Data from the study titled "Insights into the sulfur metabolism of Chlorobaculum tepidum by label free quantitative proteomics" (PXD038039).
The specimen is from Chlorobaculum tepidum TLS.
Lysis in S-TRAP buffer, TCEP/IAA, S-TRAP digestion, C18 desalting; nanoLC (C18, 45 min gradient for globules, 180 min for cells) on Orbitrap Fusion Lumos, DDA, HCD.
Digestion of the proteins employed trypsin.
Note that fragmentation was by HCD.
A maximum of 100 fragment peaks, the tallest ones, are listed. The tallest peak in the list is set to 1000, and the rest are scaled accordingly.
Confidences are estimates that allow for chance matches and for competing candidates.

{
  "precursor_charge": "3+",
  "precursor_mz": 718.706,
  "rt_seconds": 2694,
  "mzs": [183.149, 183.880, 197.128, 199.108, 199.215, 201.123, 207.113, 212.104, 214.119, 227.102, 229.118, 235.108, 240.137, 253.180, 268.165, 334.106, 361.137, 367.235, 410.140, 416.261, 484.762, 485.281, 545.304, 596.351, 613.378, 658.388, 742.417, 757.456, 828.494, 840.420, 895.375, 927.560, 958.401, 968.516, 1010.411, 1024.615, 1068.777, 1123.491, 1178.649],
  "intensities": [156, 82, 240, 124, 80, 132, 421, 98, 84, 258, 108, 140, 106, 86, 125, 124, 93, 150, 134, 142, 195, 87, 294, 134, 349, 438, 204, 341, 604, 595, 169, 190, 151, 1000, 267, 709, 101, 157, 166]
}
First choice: VEENVAGTDSGAPVAVLEQLR (0.90)
PTMs: none; Molecular formula: C91H152N26O34; Intensity explained: 37%; Bond coverage: 8 of 20; Source protein: DNA polymerase III subunit gamma/tau (dnaZX, Q8KCT6); Location: 486-506; Taxon: Chlorobaculum tepidum; Neutral mass: 2153.096 Da; Residues the ladder does not order: V1-E2, E3-A12, Q19-R21
Labelled peaks:
201.123  a2
229.118  b2
268.165  int APV
361.137  int GTDS
367.235  int PVAV
416.261  y3
545.304  y4
658.388  y5
757.456  y6
828.494  y7
927.560  y8
1024.615  y9
Probably co-isolated: SFGEM(ox)FDFPLPEEPNVRK (3+), giving b2 235.108, y5 613.378, y6 742.417, y8 968.516, y10 1178.649